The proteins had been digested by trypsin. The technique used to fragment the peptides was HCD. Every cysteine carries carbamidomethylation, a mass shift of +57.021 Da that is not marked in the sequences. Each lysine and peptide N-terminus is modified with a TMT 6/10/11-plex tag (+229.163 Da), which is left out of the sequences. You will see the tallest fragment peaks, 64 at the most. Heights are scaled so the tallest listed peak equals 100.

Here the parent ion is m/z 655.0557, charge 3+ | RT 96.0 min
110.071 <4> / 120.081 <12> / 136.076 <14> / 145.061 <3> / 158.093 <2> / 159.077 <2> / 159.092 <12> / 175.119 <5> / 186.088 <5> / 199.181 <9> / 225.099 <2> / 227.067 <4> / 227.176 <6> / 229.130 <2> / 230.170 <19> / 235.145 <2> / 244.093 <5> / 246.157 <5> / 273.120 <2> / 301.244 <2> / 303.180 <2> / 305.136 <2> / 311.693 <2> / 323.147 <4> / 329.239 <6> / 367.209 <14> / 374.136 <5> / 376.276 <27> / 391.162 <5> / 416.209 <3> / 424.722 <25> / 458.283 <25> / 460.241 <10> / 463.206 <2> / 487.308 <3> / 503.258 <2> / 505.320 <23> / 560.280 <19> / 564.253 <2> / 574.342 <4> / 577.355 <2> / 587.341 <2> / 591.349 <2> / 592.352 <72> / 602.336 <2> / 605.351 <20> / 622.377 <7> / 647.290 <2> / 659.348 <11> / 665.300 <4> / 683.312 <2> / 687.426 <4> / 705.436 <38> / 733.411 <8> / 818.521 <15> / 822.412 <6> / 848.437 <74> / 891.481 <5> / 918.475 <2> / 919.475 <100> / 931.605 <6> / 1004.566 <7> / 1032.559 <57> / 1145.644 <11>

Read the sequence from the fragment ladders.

With a charge of 3+, the precursor at m/z 655.0557 amounts to 1962.145 Da as a neutral molecule.

y series, read from the C-terminus, beginning at water plus a proton (19.018):
y1 376.276: +357.258 = K(+229.16)
y2 505.320: +129.044 = E
y3 592.352: +87.032 = S
y4 705.436: +113.084 = L/I
y5 818.521: +113.085 = L/I
y6 931.605: +113.084 = L/I
From the final y ion to the full peptide (MH+): 1031.55 = a stretch of undetermined residues

b fragments, read from the N-terminus, starting with one proton (1.007):
b1 329.239: +328.232 = V with the terminal +229.16
b2 458.283: +129.044 = E
b3 605.351: +147.068 = F
b4 733.411: +128.060 = Q
b5 848.437: +115.026 = D
b6 919.475: +71.038 = A
b7 1032.559: +113.084 = L/I
b8 1145.644: +113.085 = L/I

matched_peptide = VEFQDALLLLSEK; calculated_mass = 1962.144 Da. These steps cannot tell L from I.

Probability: 99%
Annotated peaks:
376.276,y1
505.320,y2
592.352,y3
705.436,y4
818.521,y5
931.605,y6
329.239,b1
458.283,b2
605.351,b3
733.411,b4
848.437,b5
919.475,b6
1032.559,b7
1145.644,b8
487.308,y2-H2O
574.342,y3-H2O
687.426,y4-H2O
587.341,b3-H2O
301.244,a1
577.355,a3
891.481,a6
1004.566,a7
199.181,internal LL-CO
227.176,internal LL
244.093,internal QD
391.162,internal FQD
120.081,imm. F
230.170,whole tag